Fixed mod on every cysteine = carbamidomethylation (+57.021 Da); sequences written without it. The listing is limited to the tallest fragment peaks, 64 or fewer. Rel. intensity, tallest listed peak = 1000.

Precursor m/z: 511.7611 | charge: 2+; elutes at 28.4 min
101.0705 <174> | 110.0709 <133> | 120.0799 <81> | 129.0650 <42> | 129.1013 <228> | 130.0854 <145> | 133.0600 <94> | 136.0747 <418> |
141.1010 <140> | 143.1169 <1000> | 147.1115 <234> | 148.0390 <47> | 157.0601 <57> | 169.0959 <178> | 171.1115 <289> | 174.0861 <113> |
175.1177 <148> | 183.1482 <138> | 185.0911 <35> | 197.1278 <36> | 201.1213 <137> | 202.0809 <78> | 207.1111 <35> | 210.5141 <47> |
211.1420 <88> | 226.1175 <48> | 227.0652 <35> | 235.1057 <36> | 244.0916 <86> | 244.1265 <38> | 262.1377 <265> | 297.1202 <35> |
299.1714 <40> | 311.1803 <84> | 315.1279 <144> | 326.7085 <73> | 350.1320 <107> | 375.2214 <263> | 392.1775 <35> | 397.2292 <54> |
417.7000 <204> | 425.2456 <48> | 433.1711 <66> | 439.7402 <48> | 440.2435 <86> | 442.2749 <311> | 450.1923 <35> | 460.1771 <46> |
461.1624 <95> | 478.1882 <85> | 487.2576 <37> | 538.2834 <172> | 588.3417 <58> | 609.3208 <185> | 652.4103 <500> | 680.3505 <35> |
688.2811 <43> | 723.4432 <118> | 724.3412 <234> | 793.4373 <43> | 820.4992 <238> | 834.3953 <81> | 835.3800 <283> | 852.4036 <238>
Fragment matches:
mz,ion
147.1115,y1
262.1377,y2
375.2214,y3
538.2834,y4
609.3208,y5
724.3412,y6
852.4036,y7
171.1115,b2
299.1714,b3
129.1013,y1-H2O
130.0854,y1-NH3
244.1265,y2-H2O
834.3953,y7-H2O
835.3800,y7-NH3
417.7000,y7-H2O²⁺
143.1169,a2
207.1111,internal AY-CO
235.1057,internal AY
244.0916,internal QD
315.1279,internal QDA
350.1320,internal DAY
392.1775,internal YLD
478.1882,internal QDAY
101.0705,Q immonium
136.0747,Y immonium
Proposed peptide: AVQDAYLDK (very strong, 99%)
Mods: none
Calculated monoisotopic mass: 1021.5080 Da
Precursor mass error: -0.4 ppm
Intensity explained: 57%
Neutral mass: 1021.508 Da
Stretches of unproven order: A1-V2

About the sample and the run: The digest was prepared with trypsin. The instrument used was Q Exactive HF-X.